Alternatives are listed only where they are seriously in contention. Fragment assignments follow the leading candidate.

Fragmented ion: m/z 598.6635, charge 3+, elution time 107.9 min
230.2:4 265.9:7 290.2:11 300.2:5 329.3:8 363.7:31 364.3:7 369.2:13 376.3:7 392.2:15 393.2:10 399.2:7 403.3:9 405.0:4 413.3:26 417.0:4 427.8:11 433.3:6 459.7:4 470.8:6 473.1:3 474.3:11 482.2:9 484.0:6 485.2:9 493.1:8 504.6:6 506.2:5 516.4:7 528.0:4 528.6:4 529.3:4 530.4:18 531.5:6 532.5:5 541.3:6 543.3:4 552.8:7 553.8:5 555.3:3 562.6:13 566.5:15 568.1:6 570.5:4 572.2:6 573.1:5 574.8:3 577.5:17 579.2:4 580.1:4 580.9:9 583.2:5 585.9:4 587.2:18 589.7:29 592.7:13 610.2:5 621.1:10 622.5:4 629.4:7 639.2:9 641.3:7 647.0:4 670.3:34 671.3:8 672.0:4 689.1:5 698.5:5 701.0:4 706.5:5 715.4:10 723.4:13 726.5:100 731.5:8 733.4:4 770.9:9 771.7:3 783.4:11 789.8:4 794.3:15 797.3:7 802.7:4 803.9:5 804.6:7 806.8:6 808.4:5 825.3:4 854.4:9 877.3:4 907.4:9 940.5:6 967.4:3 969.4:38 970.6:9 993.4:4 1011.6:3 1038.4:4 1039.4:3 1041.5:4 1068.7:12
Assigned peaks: y4 = 530.4, y5 +V = 629.4, y6 +P = 726.5, y6++ = 363.7, y7++ +V = 413.3, y8 +D = 940.5, y9 +A = 1011.6, b1 +[TMT6plex]-V = 329.3, b3 +PE = 555.3, b4 +D = 670.3, b5 +I = 783.4, b6 +A = 854.4, b7 +D = 969.4, b7++ = 485.2, b8 +V = 1068.7, prec-H2O+++ = 592.7, y4 13C = 531.5, b4 13C = 671.3, b7 13C = 970.6
Matches:
#1 [TMT6plex]-VPEDIADVPVHFAR (confidence 99%)
Molecular formula: C79[13C]4H129N20[15N]O23
Error: +0.7 ppm
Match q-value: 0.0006
Precursor neutral mass: 1792.969 Da
Order taken from the database: P2-E3, H11-R14

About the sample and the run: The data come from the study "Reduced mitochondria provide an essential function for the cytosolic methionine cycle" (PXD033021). Taxonomy: Paratrimastix pyriformis. Experimental condition: material: cells; tmt channels: differential centrifugation subcellular fractions (LOPIT). Digestion enzyme: trypsin. Note that the data were acquired on Orbitrap Fusion with CID fragmentation. Fragment tolerance: 0.5 m/z.